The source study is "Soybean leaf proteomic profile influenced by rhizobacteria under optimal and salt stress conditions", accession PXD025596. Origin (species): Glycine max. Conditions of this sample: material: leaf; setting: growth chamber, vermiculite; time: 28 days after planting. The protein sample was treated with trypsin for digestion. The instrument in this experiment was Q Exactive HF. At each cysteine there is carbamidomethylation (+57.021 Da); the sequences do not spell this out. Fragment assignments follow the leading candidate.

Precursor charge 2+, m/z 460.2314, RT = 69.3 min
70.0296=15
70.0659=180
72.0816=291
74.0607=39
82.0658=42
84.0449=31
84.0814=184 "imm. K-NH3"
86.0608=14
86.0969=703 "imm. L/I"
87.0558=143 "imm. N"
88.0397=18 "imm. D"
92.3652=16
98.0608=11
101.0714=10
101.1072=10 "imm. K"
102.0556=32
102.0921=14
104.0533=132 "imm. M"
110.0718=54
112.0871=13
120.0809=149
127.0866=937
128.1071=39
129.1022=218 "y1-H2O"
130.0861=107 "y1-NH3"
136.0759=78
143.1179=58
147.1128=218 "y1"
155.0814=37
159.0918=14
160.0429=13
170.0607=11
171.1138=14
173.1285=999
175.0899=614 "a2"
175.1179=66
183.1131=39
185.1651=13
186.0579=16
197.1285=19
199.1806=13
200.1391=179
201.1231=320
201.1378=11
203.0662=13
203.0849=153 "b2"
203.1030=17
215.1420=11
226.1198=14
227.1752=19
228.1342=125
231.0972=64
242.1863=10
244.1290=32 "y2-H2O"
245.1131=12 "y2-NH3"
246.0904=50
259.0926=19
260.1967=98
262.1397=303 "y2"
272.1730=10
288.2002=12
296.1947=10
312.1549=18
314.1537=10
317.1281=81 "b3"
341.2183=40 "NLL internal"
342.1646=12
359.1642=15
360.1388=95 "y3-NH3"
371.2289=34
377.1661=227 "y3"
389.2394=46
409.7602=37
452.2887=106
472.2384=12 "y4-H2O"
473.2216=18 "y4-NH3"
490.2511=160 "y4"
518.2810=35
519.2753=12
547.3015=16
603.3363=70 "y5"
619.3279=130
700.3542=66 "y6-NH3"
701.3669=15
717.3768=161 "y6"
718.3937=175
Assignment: AMNLLDDK
Assignment confidence: 99%
Monoisotopic mass: 918.4481 Da
Explained intensity: 43%
Bond coverage: 6 of 7
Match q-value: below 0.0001
Observed mass: 918.448 Da
Order not shown by the fragments: A1-M2
Probably co-isolated: SLVTEELK, 2+, precursor 459.76. Ions: b2 201.1231, y2 260.1967, y3 389.2394, y4 518.2810, y5 619.3279, y6 718.3937